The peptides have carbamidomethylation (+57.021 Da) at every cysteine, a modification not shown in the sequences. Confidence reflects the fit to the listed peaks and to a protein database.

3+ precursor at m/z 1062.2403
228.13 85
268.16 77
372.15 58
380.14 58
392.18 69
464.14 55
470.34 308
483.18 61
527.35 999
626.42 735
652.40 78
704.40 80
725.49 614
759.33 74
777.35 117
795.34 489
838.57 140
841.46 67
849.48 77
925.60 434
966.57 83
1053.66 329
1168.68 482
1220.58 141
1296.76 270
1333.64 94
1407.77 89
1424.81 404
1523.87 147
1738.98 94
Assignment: IYDTSSQPLSQILSQVQQDGASIVVGPLLK (confidence 99%)
PTMs: none | Elemental formula: C141H234N36O47 | Matched intensity: 94% | Bond coverage: 16 of 29 | From protein: Penicillin-binding protein activator LpoA (lpoA, P45464) | Position in protein: 360-389 | Protein's organism: Escherichia coli
Peak labels:
527.35  y5
626.42  y6
725.49  y7
795.34  b7
1168.68  y12
925.60  y9
1424.81  y14
1053.66  y11
470.34  y4
1296.76  y13
1523.87  y15
1220.58  b11
838.57  y8
777.35  b7-H2O
1333.64  b12
1738.98  y17
1407.77  y14-NH3
228.13  internal-QV
704.40  y14-NH3²⁺
652.40  internal-PLSQIL
268.16  internal-GPL
392.18  b3
372.15  internal-QQD
380.14  internal-YDT

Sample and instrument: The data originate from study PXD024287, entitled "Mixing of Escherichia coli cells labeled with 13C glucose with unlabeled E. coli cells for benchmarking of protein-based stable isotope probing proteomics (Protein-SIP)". The sample comes from Escherichia coli. Benchmark for protein-based stable isotope probing (Protein-SIP) algorithms. Escherichia coli was grown to near-complete labeling on M9 glucose in which 1% or 10% of the glucose was single-carbon (13C2) or fully labeled (13C1-6) 13C glucose, in triplicate cultures. Labeled cells were then mixed with unlabeled cells at fixed ratios (50% to 99% unlabeled) to test quantification of partial labeling. Experimental condition: strain: K-12; material: cell pellet; medium: M9 minimal medium with glucose. Digestion: trypsin. These are HCD spectra acquired on Q Exactive Plus.